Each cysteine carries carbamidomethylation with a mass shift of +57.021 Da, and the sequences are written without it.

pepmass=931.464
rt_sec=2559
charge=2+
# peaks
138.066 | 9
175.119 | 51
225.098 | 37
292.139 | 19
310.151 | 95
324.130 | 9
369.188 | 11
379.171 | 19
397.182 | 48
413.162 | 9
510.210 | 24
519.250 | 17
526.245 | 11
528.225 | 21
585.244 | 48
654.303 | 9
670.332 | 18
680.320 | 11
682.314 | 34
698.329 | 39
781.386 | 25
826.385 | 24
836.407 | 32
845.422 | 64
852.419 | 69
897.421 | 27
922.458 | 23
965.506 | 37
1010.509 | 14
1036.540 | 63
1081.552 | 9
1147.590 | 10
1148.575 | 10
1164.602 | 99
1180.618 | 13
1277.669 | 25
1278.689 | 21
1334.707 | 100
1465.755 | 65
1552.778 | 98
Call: TAHSMGIQAIAVYSAADR (confidence 0.99)
PTMs: none; Chemical formula: C79H128N24O26S; Calculated mass: 1860.9152 Da; Explained intensity: 94%; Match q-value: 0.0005; Taxon: Legionella pneumophila; Neutral mass: 1860.913 Da
Ions assigned: 175.119 is y1 +R, 519.250 is y5, 682.314 is y6 +Y, 781.386 is y7 +V, 852.419 is y8 +A, 965.506 is y9 +I, 1036.540 is y10 +A, 1164.602 is y11 +Q, 1277.669 is y12 +I, 1334.707 is y13 +G, 1465.755 is y14 +M, 1552.778 is y15 +S, 845.422 is y16^2 +H, 310.151 is b3 +TAH, 397.182 is b4 +S, 528.225 is b5 +M, 585.244 is b6 +G, 698.329 is b7 +I, 826.385 is b8 +Q, 897.421 is b9 +A, 1010.509 is b10 +I, 1081.552 is b11 +A, 1180.618 is b12 +V, 836.407 is y16-H2O^2, 292.139 is b3-H2O, 379.171 is b4-H2O, 510.210 is b5-H2O, 680.320 is b7-H2O, 369.188 is a4, 670.332 is a7, 922.458 is precursor-H2O^2, 225.098 is int. HS, 413.162 is int. HSMG

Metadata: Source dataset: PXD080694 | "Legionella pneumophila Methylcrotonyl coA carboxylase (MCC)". Species listed for the study: Legionella pneumophila subsp. pneumophila and Legionella pneumophila subsp. pneumophila str. Philadelphia 1. Sample details: strain: Philadelphia 1 (ATCC 33152); extract: StrepXT affinity purification, SDS-PAGE gel band. Digest: trypsin. Note that the instrument was Orbitrap Exploris 240.